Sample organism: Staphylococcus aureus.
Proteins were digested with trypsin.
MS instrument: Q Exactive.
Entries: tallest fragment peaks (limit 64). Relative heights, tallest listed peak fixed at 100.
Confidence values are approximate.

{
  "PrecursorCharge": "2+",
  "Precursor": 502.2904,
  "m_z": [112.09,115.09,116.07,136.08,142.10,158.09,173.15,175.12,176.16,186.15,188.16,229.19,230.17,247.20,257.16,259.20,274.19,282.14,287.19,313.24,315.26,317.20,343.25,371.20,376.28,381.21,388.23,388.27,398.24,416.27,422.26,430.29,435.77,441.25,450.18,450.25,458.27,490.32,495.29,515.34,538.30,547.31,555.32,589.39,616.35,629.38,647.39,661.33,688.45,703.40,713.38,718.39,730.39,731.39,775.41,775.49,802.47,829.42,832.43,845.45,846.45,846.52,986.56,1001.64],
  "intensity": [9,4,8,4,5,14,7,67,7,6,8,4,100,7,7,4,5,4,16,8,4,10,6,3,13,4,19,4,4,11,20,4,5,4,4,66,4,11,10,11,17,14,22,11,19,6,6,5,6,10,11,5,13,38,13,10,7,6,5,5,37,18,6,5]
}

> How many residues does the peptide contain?
7 residues in total.

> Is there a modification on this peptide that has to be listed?
Yes, this peptide has a TMT 6/10/11-plex tag on the N-terminus.

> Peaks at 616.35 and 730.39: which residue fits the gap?
Here the gap is 114.04, a match for asparagine (N) with its residue mass of 114.04.

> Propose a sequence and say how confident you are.
[TMT6plex]-LSADNVR
Match confidence: 0.95
Alternative assignments: none in contention

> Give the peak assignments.
y1: 175.12
y2: 274.19
y3: 388.23
y6: 661.33
b1: 343.25
b2: 430.29
b4: 616.35
b5: 730.39
y1-NH3: 158.09
y2-NH3: 257.16
y3-NH3: 371.20
a1: 315.26
imm(R-NH3): 112.09
cleaved tag: 230.17

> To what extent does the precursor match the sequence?
The expected m/z is 502.2903, making the error +0.1 ppm.

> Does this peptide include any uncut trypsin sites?
The peptide contains none.

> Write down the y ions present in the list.
y1, y2, y3 and y6.